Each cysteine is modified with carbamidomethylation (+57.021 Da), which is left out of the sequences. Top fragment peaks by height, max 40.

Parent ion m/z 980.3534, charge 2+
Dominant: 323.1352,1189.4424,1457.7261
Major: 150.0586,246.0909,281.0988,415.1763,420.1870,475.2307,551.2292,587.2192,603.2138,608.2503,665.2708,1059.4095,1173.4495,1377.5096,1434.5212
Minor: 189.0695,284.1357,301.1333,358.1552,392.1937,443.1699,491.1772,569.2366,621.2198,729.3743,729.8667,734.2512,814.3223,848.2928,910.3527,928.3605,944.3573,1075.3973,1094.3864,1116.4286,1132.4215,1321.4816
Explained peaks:
* 150.06 = y1+
* 281.10 = y2+
* 569.24 = b5+
* 814.32 = b8+
* 928.36 = b10+
* 1075.40 = b11+
* 1132.42 = b12+
* 1189.44 = b13+
* 1377.51 = b15+
* 1434.52 = b16+
* 323.14 = b3-H2O+
* 420.19 = b4-H2O+
* 551.23 = b5-H2O+
* 608.25 = b6-H2O+
* 665.27 = b7-H2O+
* 910.35 = b10-H2O+
* 189.07 = int. MG
* 246.09 = int. MGG
Peptide matches:
1. EPNPMGGMGGM[Oxidation]GGMGGMGGMM 45%
2. EPNPMGGMGGMGGM[Oxidation]GGMGGMM 40%
3. EPNPMGGMGGMGGMGGM[Oxidation]GGMM 10%
The doubt is over which residue is modified.
Protein: Heat shock protein 60 (LOC113503680, A0A7E5WLA2)
Protein positions: 552-572
Species: Trichoplusia ni
Observed mass: 1958.692 Da

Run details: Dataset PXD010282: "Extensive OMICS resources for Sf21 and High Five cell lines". Species in the dataset: Spodoptera frugiperda and Trichoplusia ni. Conditions of this sample: strain: High Five; material: cells; extract: tryptic peptides, high pH reversed-phase prefractionated; method: MaxQuant Andromeda peak list, HCD FTMS. The protein sample was treated with trypsin for digestion. Note that fragments of known charge are reported as if singly charged.